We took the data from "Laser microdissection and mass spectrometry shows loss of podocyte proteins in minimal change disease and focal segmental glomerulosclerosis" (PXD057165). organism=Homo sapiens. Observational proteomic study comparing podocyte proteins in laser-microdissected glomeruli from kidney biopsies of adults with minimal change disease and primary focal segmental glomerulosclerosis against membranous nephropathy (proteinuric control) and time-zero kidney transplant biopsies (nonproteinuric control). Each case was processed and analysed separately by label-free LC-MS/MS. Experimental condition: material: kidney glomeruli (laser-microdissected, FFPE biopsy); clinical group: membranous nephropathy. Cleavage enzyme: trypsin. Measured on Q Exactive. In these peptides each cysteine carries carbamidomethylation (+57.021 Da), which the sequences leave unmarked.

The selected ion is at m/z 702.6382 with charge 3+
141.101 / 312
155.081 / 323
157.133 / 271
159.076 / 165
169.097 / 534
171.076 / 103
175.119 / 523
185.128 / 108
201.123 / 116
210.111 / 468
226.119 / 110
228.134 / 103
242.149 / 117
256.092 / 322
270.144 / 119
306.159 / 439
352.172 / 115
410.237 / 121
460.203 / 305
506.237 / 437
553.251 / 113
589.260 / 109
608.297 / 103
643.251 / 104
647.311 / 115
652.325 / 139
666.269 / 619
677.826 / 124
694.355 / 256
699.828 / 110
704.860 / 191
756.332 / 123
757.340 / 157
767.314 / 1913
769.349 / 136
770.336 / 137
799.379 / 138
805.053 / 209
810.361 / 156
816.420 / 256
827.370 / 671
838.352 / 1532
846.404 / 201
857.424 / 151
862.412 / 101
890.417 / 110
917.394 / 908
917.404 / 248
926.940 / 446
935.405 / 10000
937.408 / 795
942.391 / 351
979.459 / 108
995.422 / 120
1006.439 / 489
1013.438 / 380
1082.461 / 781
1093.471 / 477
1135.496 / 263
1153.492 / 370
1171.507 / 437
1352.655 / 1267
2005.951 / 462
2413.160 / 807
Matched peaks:
  175.119 y1
  306.159 y2
  506.237 y4
  666.269 y5
  767.314 y6
  838.352 y7
  935.405 y8
  1006.439 y9
  1093.471 y10
  185.128 b2
  242.149 b3
  410.237 b5
  756.332 b8
  827.370 b9
  942.391 b10
  1013.438 b11
  1171.507 b13
  917.394 y8-H2O
  995.422 b11-H2O
  1082.461 b12-H2O
  1153.492 b13-H2O
  157.133 a2
  799.379 a9
  141.101 internal-PA-CO
  155.081 internal-GP
  159.076 internal-AS
  169.097 internal-PA
  226.119 internal-GPA
  270.144 internal-PAT
Likeliest peptide: ALGPAGCEADASAPATCAEMR, 0.99
Elemental formula: C83H136N26O32S3
Bond coverage: 15 of 20
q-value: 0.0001
Observed mass: 2104.893 Da
Stretches of unproven order: A1-L2, P4-A5, G6-E8, A18-E19